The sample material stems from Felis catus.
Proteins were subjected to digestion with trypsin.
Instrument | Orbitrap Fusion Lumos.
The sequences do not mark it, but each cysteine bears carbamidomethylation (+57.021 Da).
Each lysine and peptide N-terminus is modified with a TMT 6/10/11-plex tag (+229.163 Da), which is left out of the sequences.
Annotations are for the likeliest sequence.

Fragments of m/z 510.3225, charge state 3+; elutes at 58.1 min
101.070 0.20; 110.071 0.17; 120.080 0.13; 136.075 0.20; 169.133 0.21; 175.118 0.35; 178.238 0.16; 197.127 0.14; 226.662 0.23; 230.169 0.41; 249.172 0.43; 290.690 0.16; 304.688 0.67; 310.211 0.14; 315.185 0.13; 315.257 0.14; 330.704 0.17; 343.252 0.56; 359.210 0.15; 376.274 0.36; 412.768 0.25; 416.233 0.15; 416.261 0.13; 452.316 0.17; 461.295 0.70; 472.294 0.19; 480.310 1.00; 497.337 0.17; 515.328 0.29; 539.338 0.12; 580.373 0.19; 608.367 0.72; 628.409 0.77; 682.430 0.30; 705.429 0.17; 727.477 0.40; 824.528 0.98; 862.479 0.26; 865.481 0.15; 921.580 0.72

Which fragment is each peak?
175.118 (y(1)), 416.261 (y(3)), 515.328 (y(4)), 628.409 (y(5)), 727.477 (y(6)), 824.528 (y(7)), 412.768 (y(7)^2), 921.580 (y(8)), 461.295 (y(8)^2), 343.252 (b(1)), 480.310 (b(2)), 608.367 (b(3)), 304.688 (b(3)^2), 315.257 (a(1)), 452.316 (a(2)), 580.373 (a(3)), 169.133 (int(PV-28)), 197.127 (int(PV)), 310.211 (int(PVI)), 101.070 (immonium Q), 110.071 (immonium H), 230.169 (whole tag)

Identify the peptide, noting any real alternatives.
{"LHQPPVIVLQR": "high"}

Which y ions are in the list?
y1, y3, y4, y5, y6, y7 and y8.